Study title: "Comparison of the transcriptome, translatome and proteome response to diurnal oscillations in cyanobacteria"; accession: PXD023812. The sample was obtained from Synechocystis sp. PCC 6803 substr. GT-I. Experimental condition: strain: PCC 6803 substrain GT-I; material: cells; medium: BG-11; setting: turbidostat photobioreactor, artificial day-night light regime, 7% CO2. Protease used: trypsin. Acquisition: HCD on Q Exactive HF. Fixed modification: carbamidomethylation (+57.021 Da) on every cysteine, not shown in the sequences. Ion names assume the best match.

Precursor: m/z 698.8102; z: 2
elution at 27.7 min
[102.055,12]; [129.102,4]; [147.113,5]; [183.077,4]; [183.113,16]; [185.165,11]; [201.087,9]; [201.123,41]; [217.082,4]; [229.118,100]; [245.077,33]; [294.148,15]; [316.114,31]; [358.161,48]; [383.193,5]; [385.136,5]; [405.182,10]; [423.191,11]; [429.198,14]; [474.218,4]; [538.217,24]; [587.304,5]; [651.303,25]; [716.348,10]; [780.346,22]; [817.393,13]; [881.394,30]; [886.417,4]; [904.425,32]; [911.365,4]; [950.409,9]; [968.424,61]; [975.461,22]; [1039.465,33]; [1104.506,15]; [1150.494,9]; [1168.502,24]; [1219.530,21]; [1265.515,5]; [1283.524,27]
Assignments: b(2) = 229.118, y(8) = 968.424, b(3) = 358.161, a(2) = 201.123, internal DE = 245.077, y(9) = 1039.465, y(8)-CH4SO = 904.425, internal DEA = 316.114, y(7) = 881.394, y(11) = 1283.524, y(5) = 651.303, y(10) = 1168.502, y(4) = 538.217, y(6) = 780.346, y(9)-CH4SO = 975.461, y(11)-CH4SO = 1219.530, y(2) = 294.148, y(10)-CH4SO = 1104.506, b(4) = 429.198, y(7)-CH4SO = 817.393, imm. E = 102.055, y(3) = 423.191, y(6)-CH4SO = 716.348, y(3)-H2O = 405.182, internal EA = 201.087, y(10)-H2O = 1150.494, y(8)-H2O = 950.409, y(5)-CH4SO = 587.304, y(11)-H2O = 1265.515, y(1) = 147.113, y(1)-H2O = 129.102, internal DE-CO = 217.082, internal EA-H2O = 183.077, y(4)-CH4SO = 474.218
Putative peptide: IDEASTELDEM(+15.99)K, probability 99%
Mods: oxidation on M11; Chemical formula: C56H93N13O26S; Calculated mass: 1395.6075 Da; Precursor mass error: -1.2 ppm; Share of listed intensity explained: 94%; Cleavages seen: 11 of 11; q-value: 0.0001; Protein's organism: Synechocystis sp.; Order not fixed by the main ion series: none